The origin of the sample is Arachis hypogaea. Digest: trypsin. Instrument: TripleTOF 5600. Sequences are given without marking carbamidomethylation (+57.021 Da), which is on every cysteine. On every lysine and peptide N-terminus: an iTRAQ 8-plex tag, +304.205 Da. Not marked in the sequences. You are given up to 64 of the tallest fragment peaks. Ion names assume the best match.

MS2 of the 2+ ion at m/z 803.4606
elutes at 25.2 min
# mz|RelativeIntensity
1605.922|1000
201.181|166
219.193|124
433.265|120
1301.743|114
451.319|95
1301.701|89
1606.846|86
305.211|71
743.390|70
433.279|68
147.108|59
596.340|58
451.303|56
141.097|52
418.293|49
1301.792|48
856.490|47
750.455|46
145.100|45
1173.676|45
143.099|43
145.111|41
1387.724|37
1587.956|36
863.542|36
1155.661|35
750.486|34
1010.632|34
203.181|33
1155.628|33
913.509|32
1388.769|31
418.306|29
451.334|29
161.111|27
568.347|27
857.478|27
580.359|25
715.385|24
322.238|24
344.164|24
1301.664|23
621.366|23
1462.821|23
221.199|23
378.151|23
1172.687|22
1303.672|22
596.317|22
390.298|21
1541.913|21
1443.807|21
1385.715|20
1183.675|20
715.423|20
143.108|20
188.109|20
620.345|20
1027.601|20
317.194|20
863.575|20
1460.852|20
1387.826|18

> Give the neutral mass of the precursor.
From (m/z − 1.00728) × 2 we get 1604.907 Da.

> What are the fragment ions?
451.32,y1
580.36,y2
750.46,y4
863.54,y5
1010.63,y6
1173.68,y7
433.27,b1
596.34,b2
743.39,b3
856.49,b4
913.51,b5
1155.63,b7
1155.66,y7-18
568.35,a2
305.21,cleaved tag

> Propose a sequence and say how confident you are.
{"QYFLGLEK": "confident, 99%"}

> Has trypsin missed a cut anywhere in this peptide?
Count: 0.

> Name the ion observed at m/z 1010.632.
At m/z 1010.632: y6, corresponding to the last 6 residues (FLGLEK), charge 1+.

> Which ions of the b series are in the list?
b1, b2, b3, b4, b5 and b7.

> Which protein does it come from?
Chlorophyll a-b binding protein, chloroplastic (Ahy_A07g031002, A0A445C2K4), residues 182 to 189.